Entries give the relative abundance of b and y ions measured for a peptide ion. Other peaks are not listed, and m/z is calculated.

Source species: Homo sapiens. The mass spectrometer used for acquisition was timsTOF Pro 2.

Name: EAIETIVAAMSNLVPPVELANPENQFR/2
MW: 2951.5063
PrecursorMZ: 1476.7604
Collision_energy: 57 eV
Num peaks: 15
544.261 60 b_5
564.289 65 y_4
657.345 54 b_6
756.414 81 b_7
790.384 100 y_6
827.451 25 b_8
898.488 26 b_9
904.427 75 y_7
975.464 61 y_8
1029.529 38 b_10
1217.591 68 y_10
1230.604 39 b_12
1343.688 23 b_13
1442.756 49 b_14
1510.765 84 y_13

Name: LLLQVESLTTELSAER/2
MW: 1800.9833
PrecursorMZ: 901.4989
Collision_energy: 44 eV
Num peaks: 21
227.175 42 b_2
304.162 45 y_2
340.259 29 b_3
375.199 41 y_3
462.231 31 y_4
468.318 56 b_4
567.386 29 b_5
575.315 38 y_5
696.429 68 b_6
704.357 41 y_6
783.461 25 b_7
805.405 67 y_7
896.545 44 b_8
906.453 100 y_8
1019.537 17 y_9
1098.641 22 b_10
1106.569 54 y_10
1235.611 28 y_11
1334.680 33 y_12
1462.738 31 y_13
1575.822 5 y_14

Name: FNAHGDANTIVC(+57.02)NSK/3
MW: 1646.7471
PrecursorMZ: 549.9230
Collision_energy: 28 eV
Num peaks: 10
348.188 50 y_3
360.689 57 y_6 2+
508.218 30 y_4
607.287 44 y_5
642.263 49 b_6
713.300 55 b_7
720.371 100 y_6
821.419 46 y_7
827.343 47 b_8
928.391 33 b_9

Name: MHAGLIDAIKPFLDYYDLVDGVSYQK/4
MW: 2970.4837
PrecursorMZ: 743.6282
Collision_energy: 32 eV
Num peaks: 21
405.202 54 b_8 2+
461.744 7 b_9 2+
525.267 32 y_4
623.333 74 b_6
643.817 68 y_11 2+
647.852 25 b_12 2+
681.357 51 y_6
704.394 79 b_13 2+
738.360 67 b_7
761.908 58 b_14 2+
796.384 54 y_7
809.397 74 b_8
843.440 100 b_15 2+
895.452 51 y_8
922.482 66 b_9
924.971 96 b_16 2+
982.485 20 b_17 2+
1008.536 8 y_9
1025.512 58 y_17 2+
1039.027 43 b_18 2+
1123.563 46 y_10

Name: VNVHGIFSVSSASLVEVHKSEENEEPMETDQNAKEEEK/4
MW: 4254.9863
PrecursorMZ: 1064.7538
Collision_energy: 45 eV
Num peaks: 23
427.730 48 b_8 2+
450.246 43 b_4
507.267 31 b_5
534.241 55 y_4
620.352 43 b_6
662.336 45 y_5
699.872 87 b_14 2+
733.373 33 y_6
749.407 23 b_15 2+
767.420 24 b_7
774.846 52 y_13 2+
854.452 29 b_8
931.992 100 b_18 2+
975.474 6 y_8
1040.552 24 b_10
1133.469 43 y_19 2+
1191.549 27 y_10
1197.516 47 y_20 2+
1198.621 29 b_12
1266.046 52 y_21 2+
1285.654 37 b_13
1320.591 15 y_11
1429.635 6 y_24 2+

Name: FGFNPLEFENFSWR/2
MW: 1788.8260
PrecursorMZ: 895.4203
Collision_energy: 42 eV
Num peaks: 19
352.166 57 b_3
361.198 57 y_2
448.230 68 y_3
466.208 100 b_4
563.261 21 b_5
595.299 36 y_4
676.345 62 b_6
709.342 32 y_5
805.388 39 b_7
838.384 43 y_6
952.456 29 b_8
985.453 78 y_7
1081.499 22 b_9
1114.495 29 y_8
1195.542 25 b_10
1227.579 31 y_9
1324.632 40 y_10
1342.610 31 b_11
1438.675 36 y_11